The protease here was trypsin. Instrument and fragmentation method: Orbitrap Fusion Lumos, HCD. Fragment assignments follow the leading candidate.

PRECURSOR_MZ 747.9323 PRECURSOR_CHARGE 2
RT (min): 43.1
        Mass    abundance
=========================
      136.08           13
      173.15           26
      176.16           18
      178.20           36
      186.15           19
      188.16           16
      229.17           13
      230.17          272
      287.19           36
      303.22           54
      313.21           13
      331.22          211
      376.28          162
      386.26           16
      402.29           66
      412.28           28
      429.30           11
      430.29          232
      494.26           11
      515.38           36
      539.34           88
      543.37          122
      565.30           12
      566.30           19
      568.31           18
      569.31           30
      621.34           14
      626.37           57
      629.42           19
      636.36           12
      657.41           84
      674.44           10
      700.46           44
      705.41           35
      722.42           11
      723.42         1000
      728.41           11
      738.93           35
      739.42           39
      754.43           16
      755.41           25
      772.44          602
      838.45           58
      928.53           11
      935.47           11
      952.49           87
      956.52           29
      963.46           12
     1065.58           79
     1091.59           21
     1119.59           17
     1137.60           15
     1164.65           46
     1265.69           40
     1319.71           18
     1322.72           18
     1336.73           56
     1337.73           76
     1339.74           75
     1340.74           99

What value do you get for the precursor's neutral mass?
1493.850 Da, i.e. (m/z − 1.00728) × 2.

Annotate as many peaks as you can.
y1 at 376.28 | y2 at 539.34 | y3 at 626.37 | y4 at 723.42 | y5 at 838.45 | y6 at 952.49 | y7 at 1065.58 | y8 at 1164.65 | b1 at 331.22 | b2 at 430.29 | b3 at 543.37 | b4 at 657.41 | b5 at 772.44 | b7 at 956.52 | b8 at 1119.59 | y4-18 at 705.41 | y6-17 at 935.47 | b2-18 at 412.28 | b5-18 at 754.43 | b5-17 at 755.41 | a1 at 303.22 | a2 at 402.29 | a3 at 515.38 | a4 at 629.42 | a7 at 928.53 | a8 at 1091.59 | precursor-18(2+) at 738.93 | precursor-17(2+) at 739.42 | imm(Y) at 136.08 | tag ion at 230.17

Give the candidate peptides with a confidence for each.
[+229.1629]-TVINDPSYK[+229.1629] (99%)

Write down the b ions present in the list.
b1, b2, b3, b4, b5, b7 and b8.

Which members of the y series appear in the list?
y1, y2, y3, y4, y5, y6, y7 and y8.

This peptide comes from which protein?
UDP-glucuronosyltransferase (Ugt2b1, Q8R084), residues 432 to 440.

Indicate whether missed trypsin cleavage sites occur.
It has none.